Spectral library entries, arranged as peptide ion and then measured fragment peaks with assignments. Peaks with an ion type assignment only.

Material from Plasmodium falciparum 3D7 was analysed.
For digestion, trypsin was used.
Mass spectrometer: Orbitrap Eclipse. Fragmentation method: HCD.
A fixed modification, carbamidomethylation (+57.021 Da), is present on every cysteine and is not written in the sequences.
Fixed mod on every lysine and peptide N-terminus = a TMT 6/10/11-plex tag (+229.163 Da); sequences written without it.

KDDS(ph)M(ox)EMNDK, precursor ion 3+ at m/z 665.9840
BEGIN PEAKS
230.170  100 whole tag,
294.218  4 b1++,
351.731  37 b2++,
376.275  70 y1,
400.240  6 b3-H2O++,
409.244  81 b3++,
443.755  37 b4-H3PO4++,
473.292  4 y2-H2O,
491.302  15 y2,
517.273  3 b5-H3PO4++,
581.794  3 b6-H3PO4++,
587.428  4 b1,
588.318  8 y3-NH3,
605.345  24 y3,
633.324  17 parent-H3PO4+++,
644.651  3 parent-CH4SO+++,
702.454  6 b2,
736.386  18 y4,
817.481  9 b3,
847.420  12 y5-H2O,
865.427  10 y5,
886.503  4 b4-H3PO4,
948.464  10 y6-CH4SO
END PEAKS
Confidence: confident, 99%

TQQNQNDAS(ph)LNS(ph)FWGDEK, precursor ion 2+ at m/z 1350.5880
BEGIN PEAKS
120.081  2 immonium F,
159.091  1 immonium W,
228.135  2 internal LN,
230.170  100 whole tag,
243.109  2 internal QN,
303.223  7 a1,
331.218  14 b1,
359.249  1 y1-NH3,
376.276  27 y1,
431.281  5 a2,
441.266  3 b2-H2O,
459.276  15 b2,
487.307  6 y2-H2O,
505.318  28 y2,
559.340  8 a3,
587.335  9 b3,
620.345  3 y3,
673.383  3 a4,
677.366  13 y4,
701.378  11 b4,
801.440  4 a5,
829.435  7 b5,
863.444  9 y5,
926.453  1 b6-NH3,
943.479  5 b6,
1010.514  4 y6,
1040.493  2 b7-H2O,
1041.478  6 b7-NH3,
1058.504  15 b7,
1079.534  5 y7-H3PO4,
1129.544  2 b8,
1193.575  2 y8-H3PO4,
1198.564  2 b9-H3PO4,
1306.667  2 y9-H3PO4,
1311.645  1 b10-H3PO4,
1425.692  1 b11-H3PO4
END PEAKS
Confidence: confident, 99%

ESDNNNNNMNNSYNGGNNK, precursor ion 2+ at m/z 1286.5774
BEGIN PEAKS
136.076  2 immonium Y,
229.093  5 internal NGG,
230.170  100 whole tag,
331.218  13 a1,
359.212  16 b1,
359.248  2 y1-NH3,
360.134  2 internal NNM,
376.276  13 y1,
418.250  5 a2,
446.245  7 b2,
457.180  2 internal NNNN,
472.308  2 y2-H2O,
473.291  3 y2-NH3,
490.318  7 y2,
543.262  2 b3-H2O,
561.272  31 b3,
604.362  5 y3,
647.320  3 a4,
658.288  2 b4-NH3,
661.383  5 y4,
675.315  7 b4,
718.405  10 y5,
761.363  2 a5,
789.358  9 b5,
815.419  3 y6-NH3,
832.448  6 y6,
875.406  3 a6,
885.382  2 b6-H2O,
903.401  7 b6,
989.451  2 a7,
995.512  4 y7,
999.434  2 b7-H2O,
1000.417  2 b7-NH3,
1017.443  7 b7,
1082.539  4 y8,
1103.496  2 a8,
1114.461  6 b8-NH3,
1131.487  5 b8,
1245.499  2 b9-NH3
END PEAKS
Confidence: confident, 99%

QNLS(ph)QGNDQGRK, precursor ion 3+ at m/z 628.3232
BEGIN PEAKS
230.170  100 whole tag,
330.234  9 a1,
358.229  17 b1,
359.232  46 y4++,
376.276  45 y1,
444.277  4 a2,
472.272  22 b2,
515.351  3 y2-NH3,
557.361  5 a3,
572.372  14 y3-NH3,
585.356  7 b3,
595.664  42 parent-H3PO4+++,
600.818  5 y9-H3PO4++,
654.378  6 b4-H3PO4,
657.359  4 y10-H3PO4++,
657.862  6 y10-H3PO4++ 13C,
700.431  4 y4-NH3,
717.457  7 y4,
782.436  4 b5-H3PO4,
953.500  3 b7-H3PO4,
1003.543  3 y7,
1068.526  9 b8-H3PO4,
1069.529  9 b8-H3PO4 13C
END PEAKS
Confidence: confident, 99%

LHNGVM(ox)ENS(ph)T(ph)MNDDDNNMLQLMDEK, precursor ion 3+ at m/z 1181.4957
BEGIN PEAKS
110.071  12 immonium H,
214.155  2 internal LQ-CO,
230.077  3 internal ND,
230.170  100 whole tag,
242.149  3 internal LQ,
245.076  2 internal DE,
252.109  2 internal HN,
315.259  6 a1,
326.192  5 b4++,
343.254  13 b1,
375.726  3 b5++,
376.276  40 y1,
449.245  3 b6++,
452.318  5 a2,
460.130  2 internal NDDD,
480.313  15 b2,
487.308  6 y2-H2O,
505.318  32 y2,
513.766  2 b7++,
566.361  2 a3,
570.788  2 b8++,
594.357  9 b3,
620.345  13 y3,
651.378  12 b4,
722.451  13 a5,
750.447  17 b5,
751.386  14 y4,
833.482  5 b6-CH4SO,
864.470  12 y5,
897.483  5 b6,
962.526  4 b7-CH4SO,
974.518  3 y6-H2O,
975.503  5 y6-NH3,
992.530  5 y6,
1026.532  3 b7,
1076.572  8 b8-CH4SO,
1105.612  5 y7,
1140.568  5 b8,
1236.648  2 y8
END PEAKS
Confidence: confident, 99%

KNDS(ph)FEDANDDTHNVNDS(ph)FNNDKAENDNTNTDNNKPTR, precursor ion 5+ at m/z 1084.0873
BEGIN PEAKS
110.071  50 immonium H,
120.081  4 immonium F,
175.119  12 y1,
211.119  3 internal TH-CO,
230.077  5 internal ND,
230.170  100 whole tag,
239.114  9 internal TH,
252.109  14 internal HN,
336.130  3 internal DTH-H2O,
351.178  3 internal HNV,
351.240  3 b2++,
353.157  6 internal THN,
354.141  3 internal DTH,
356.193  6 y3-NH3,
373.219  19 y3,
408.753  33 b3++,
429.302  4 internal KA,
443.263  14 b4-H3PO4++,
468.184  3 internal DTHN,
479.785  22 y6++,
516.797  4 b5-H3PO4++,
559.433  5 a1,
581.319  8 b6-H3PO4++,
587.428  12 b1,
638.832  29 b7-H3PO4++,
658.372  4 internal NDKA,
674.352  4 b8-H3PO4++,
687.821  4 b7++,
701.471  5 b2,
730.478  4 y4,
731.373  4 b9-H3PO4++,
752.390  8 y11++,
764.064  3 y16+++,
788.885  7 b10-H3PO4++,
816.498  18 b3,
827.494  4 y5-NH3,
844.520  3 y5,
846.399  12 b11-H3PO4++,
846.901  14 b11-H3PO4++ 13C,
885.519  4 b4-H3PO4,
896.922  5 b12-H3PO4++,
941.536  7 y6-NH3,
958.563  22 y6,
1073.590  5 y7,
1145.593  4 y16++,
1161.630  3 b6-H3PO4,
1174.636  4 y8,
1276.656  8 b7-H3PO4,
1288.678  3 y9,
1486.744  3 y11-NH3,
1503.769  6 y11,
1691.787  3 b11-H3PO4
END PEAKS
Confidence: fairly confident, 95%